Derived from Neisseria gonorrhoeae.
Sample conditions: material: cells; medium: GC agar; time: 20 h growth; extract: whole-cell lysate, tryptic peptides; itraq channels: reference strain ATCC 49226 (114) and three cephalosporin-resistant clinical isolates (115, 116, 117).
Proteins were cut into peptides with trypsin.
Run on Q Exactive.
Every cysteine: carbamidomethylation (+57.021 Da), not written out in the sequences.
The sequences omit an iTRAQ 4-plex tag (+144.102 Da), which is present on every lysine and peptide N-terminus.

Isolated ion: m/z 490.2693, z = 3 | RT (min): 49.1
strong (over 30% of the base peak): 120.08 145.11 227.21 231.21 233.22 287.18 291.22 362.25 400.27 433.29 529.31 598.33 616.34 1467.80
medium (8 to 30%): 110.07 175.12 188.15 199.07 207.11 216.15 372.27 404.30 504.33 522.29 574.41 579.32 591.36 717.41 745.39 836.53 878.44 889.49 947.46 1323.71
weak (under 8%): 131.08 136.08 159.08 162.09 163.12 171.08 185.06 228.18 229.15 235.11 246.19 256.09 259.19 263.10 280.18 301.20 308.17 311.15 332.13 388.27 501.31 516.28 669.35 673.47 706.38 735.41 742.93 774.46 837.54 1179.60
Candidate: AALESFDSAAAK, high
Modifications: only the fixed ones | Calculated monoisotopic mass: 1467.7813 Da | Share of listed intensity explained: 60% | Bond coverage: 11 of 11 | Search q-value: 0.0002 | Protein: DUF721 domain-containing protein (E8M63_08060, A0A1D3H5E5) | Position in protein: 108-119 | Organism: Neisseria gonorrhoeae | Precursor neutral mass: 1467.786 Da | Residues the ladder does not order: none
Peaks accounted for: 120.08 (immonium F), 131.08 (int. SA-28), 145.11 (whole tag), 159.08 (int. SA), 188.15 (a1), 207.11 (int. SF-28), 216.15 (b1), 235.11 (int. SF), 259.19 (a2), 263.10 (int. FD), 287.18 (b2), 291.22 (y1), 362.25 (y2), 372.27 (a3), 400.27 (b3), 433.29 (y3), 501.31 (a4), 504.33 (y4), 529.31 (b4), 591.36 (y5), 598.33 (b5-18), 616.34 (b5), 706.38 (y6), 878.44 (b7), 947.46 (b8-18)